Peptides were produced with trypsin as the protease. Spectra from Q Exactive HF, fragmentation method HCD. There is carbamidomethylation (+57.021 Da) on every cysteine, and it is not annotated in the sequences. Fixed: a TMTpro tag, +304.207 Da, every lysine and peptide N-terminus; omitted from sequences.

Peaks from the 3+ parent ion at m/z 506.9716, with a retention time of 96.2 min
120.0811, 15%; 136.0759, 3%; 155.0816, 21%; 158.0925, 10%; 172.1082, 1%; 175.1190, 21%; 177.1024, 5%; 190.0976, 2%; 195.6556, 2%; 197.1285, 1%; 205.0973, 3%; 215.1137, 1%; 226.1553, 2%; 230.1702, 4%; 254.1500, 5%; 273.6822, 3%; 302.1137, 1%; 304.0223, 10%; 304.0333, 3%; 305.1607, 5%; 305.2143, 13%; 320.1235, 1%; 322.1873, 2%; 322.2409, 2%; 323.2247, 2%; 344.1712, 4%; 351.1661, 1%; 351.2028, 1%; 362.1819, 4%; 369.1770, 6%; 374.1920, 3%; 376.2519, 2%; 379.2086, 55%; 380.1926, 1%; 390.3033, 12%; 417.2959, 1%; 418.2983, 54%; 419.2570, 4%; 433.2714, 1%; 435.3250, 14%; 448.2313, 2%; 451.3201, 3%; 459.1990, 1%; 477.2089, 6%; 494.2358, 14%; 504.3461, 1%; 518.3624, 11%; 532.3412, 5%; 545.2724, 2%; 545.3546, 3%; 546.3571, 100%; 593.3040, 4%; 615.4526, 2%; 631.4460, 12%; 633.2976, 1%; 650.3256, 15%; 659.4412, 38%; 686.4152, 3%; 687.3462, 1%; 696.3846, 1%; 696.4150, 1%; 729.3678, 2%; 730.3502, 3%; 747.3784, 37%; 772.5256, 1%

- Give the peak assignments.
  546.3571 [b2] | 379.2086 [y3] | 418.2983 [b1] | 659.4412 [b3] | 747.3784 [y7] | 155.0816 [int PG] | 175.1190 [y1] | 120.0811 [F immonium] | 650.3256 [y6] | 494.2358 [y4] | 305.2143 [tag ion] | 390.3033 [a1] | 631.4460 [a3] | 518.3624 [a2] | 158.0925 [y1-17] | 477.2089 [y4-17] | 369.1770 [int PGVN(deam)] | 177.1024 [int GF-28] | 254.1500 [int PGV] | 305.1607 [y2-17] | 593.3040 [y5] | 362.1819 [y3-17] | 374.1920 [y7^2] | 730.3502 [y7-17] | 205.0973 [int GF] | 322.1873 [y2] | 772.5256 [b4] | 320.1235 [int N(deam)GF] | 633.2976 [y6-17]

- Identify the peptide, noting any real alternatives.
  LQLIPGVN(deam)GFR - high, 99%

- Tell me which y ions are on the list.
  y1, y2, y3, y4, y5, y6 and y7.